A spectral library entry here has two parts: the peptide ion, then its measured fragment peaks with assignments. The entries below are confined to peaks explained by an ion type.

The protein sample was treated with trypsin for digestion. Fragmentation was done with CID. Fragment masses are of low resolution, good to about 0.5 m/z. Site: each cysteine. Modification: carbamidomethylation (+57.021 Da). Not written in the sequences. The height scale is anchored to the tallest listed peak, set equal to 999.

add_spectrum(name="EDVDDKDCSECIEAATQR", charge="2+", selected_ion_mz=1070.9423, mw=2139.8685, mz=[546.2, 675.1, 784.5, 841.8, 899.6, 948.6, 1006.2, 1061.9, 1439.2, 1440.1], abundance=[444, 298, 475, 999, 142, 751, 202, 546, 366, 271], ion=["y(5)", "y(6)", "y(13)^2", "y(14)^2", "y(15)^2", "y(8) or y(16)^2", "y(17)^2", "precursor-H2O^2", "y(12)", "y(12) M+1"])
Estimated probability: 99%